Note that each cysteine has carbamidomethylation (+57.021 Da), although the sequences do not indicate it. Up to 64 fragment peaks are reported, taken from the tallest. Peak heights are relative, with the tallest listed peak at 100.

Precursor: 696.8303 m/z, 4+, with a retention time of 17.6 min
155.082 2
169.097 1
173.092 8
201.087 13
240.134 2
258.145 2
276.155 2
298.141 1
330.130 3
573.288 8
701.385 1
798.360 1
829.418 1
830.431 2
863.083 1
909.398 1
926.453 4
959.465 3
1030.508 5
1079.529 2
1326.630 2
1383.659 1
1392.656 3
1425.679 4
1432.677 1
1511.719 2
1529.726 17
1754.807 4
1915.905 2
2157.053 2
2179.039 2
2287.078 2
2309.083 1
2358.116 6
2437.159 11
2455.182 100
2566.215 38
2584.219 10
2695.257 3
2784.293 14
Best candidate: AEEPAENKEEKPSSEVAEEKPAEEK [0.99]
Modifications: none; Elemental formula: C116H186N30O49; Intensity explained: 92%; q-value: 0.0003
Marked peaks: internal PA 169.10; a2 173.09; b2 201.09; y2-18 258.15; y2 276.16; internal EPA 298.14; b3 330.13; y5 573.29; y6 701.39; y15^2+ 829.42; y7 830.43; y8 959.47; y9 1030.51; y19^2+ 1079.53; precursor^2+ 1392.66; y13 1432.68; y14-18 1511.72; y14 1529.73; b16 1754.81; y17 1915.91; y20 2287.08; b21 2309.08; y21 2358.12; y22-18 2437.16; y22 2455.18; y23-18 2566.22; y23 2584.22; y24-18 2695.26; precursor 2784.29

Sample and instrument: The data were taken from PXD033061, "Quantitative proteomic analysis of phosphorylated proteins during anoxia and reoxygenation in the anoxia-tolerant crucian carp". The biological source of the sample is Carassius carassius. The sample: material: brain; extract: phosphopeptides (TiO2 enrichment). enzyme=trypsin. Recorded on Q Exactive.